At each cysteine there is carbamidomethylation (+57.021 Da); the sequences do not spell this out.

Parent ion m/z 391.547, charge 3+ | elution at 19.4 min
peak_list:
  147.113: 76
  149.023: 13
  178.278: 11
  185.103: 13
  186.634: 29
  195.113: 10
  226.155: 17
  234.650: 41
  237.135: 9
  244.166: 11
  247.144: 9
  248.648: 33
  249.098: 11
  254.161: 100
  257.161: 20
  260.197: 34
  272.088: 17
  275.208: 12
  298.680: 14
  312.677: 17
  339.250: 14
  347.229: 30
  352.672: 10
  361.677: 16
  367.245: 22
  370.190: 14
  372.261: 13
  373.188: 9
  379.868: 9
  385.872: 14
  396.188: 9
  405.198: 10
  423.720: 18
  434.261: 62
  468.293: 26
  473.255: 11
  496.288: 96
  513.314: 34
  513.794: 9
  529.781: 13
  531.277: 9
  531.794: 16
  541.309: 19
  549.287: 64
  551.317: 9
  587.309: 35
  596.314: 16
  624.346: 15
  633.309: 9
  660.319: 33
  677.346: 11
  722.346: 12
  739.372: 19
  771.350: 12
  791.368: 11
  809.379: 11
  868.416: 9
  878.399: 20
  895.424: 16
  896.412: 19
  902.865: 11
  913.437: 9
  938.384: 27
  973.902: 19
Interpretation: PRLEQDSSLK (confidence 99%)
Modifications: none | Formula: C49H85N15O18 | Theoretical neutral mass: 1171.6197 Da | Cleavages seen: 8 of 9 | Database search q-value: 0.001 | Organism: Homo sapiens
Fragment matches: 147.11 is y1; 237.14 is b2-NH3; 248.65 is b4++; 254.16 is b2; 260.20 is y2; 312.68 is b5++; 339.25 is a3; 347.23 is y3; 361.68 is b6-NH3++; 367.25 is b3; 370.19 is b6++; 385.87 is parent-NH3+++; 434.26 is y4; 468.29 is a4; 496.29 is b4; 529.78 is y9-NH3++; 531.28 is y5-H2O; 549.29 is y5; 624.35 is b5; 660.32 is y6-NH3; 677.35 is y6; 722.35 is b6-NH3; 739.37 is b6; 809.38 is b7-NH3; 895.42 is b8-H2O; 896.41 is b8-NH3; 913.44 is b8

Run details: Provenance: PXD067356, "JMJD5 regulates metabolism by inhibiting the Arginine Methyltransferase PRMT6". Species in the dataset: Homo sapiens and Mus musculus. Digestion enzyme: trypsin. Mass spectrometer: Orbitrap Fusion Lumos. Fragmentation method: HCD.